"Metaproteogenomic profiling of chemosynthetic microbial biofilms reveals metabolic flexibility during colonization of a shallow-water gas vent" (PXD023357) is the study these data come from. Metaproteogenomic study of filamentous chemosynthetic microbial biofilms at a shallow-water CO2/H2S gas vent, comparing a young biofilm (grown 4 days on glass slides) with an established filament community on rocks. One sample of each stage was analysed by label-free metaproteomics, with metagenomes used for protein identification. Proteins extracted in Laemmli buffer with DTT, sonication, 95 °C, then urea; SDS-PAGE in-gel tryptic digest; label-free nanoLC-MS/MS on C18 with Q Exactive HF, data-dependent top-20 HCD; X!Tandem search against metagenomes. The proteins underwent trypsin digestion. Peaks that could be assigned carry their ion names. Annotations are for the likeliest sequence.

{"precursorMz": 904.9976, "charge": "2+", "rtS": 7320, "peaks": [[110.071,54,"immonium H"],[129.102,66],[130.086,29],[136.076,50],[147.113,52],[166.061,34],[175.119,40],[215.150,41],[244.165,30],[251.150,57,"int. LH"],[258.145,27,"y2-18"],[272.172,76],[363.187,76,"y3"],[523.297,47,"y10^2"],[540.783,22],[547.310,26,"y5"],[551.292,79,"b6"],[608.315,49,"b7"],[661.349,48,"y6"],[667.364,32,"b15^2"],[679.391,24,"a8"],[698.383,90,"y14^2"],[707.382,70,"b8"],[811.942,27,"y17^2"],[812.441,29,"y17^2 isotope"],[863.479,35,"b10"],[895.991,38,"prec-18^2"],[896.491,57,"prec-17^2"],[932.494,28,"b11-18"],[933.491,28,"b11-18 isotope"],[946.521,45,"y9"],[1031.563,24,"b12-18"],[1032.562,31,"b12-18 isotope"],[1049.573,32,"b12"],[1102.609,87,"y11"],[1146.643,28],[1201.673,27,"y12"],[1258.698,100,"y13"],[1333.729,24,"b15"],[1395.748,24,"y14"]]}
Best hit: VSGGLHGVGVSVVNALSKE
Match probability: 99%
Modified residues: none
Molecular formula: C78H133N23O26
Intensity explained: 74%